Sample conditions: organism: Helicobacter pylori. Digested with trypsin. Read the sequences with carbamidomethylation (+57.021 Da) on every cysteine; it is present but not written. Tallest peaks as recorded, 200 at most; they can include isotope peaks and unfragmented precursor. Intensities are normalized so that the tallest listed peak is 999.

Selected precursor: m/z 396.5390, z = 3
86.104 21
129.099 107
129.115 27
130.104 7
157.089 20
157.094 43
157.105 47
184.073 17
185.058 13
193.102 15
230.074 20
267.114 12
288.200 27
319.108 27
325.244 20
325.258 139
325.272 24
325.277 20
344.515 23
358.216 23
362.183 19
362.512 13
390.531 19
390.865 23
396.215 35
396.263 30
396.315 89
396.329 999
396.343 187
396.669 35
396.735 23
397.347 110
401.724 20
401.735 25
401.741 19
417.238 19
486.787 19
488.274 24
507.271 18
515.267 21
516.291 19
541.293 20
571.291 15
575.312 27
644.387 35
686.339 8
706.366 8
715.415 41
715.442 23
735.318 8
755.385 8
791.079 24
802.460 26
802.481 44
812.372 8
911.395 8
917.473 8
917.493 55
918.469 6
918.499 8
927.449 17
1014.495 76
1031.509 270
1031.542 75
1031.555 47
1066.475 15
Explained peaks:
644.387: y5
715.415: y6 +A
358.216: y6²⁺
802.460: y7 +S
401.735: y7²⁺
917.473: y8 +D
1031.509: y9 +N
157.094: b2 +GV
1014.495: y9-NH3
390.531: parent-H2O³⁺
390.865: parent-NH3³⁺
129.115: imm. R
918.469: y8 13C
What it could be:
1. GVNDSANNLKR, 0.90
PTMs: none | Elemental formula: C47H82N18O18 | Monoisotopic mass: 1186.6054 Da | Mass error: -8.6 ppm | Bonds covered: 5 of 10 | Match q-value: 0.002 | Protein: Radical SAM protein (BIZ48_07340, A0A1Q9JC31) | Residues: 182-192 | Species: Helicobacter pylori | Observed mass: 1186.595 Da